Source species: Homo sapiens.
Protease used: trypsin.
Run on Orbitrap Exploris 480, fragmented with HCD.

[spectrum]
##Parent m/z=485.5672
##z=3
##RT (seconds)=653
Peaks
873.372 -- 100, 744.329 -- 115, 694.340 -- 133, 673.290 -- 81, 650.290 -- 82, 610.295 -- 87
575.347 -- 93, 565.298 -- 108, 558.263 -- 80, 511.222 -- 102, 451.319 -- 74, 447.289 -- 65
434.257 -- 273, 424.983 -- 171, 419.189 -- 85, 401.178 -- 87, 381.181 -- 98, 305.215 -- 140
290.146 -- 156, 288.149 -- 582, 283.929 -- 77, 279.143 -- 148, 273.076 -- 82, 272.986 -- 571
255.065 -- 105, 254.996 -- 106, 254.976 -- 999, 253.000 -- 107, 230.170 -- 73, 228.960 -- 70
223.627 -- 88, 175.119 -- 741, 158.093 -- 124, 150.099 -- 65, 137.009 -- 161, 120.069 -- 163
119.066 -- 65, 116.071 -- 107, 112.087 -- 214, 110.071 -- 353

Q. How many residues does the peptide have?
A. Peptide length = 9 residues.

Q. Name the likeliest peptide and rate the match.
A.
1. [TMTpro]-EMEADERDR (99%)

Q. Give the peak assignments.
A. 175.119 y1, 290.146 y2, 223.627 y3++, 288.149 y4++, 381.181 y6++, 511.222 y8++, 434.257 b1, 565.298 b2, 694.340 b3, 158.093 y1-NH3, 558.263 y4-NH3, 279.143 y4-H2O++, 673.290 y5-NH3, 744.329 y6-NH3, 873.372 y7-NH3, 401.178 int DER, 112.087 imm R-NH3, 305.215 cleaved tag

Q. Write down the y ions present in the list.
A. y1, y2, y3, y4, y6 and y8.

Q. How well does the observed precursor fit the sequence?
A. From the calculated m/z, 485.5670, an error of +0.4 ppm follows.

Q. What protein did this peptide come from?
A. RNA-binding protein 25 (RBM25, P49756), residues 528 to 536.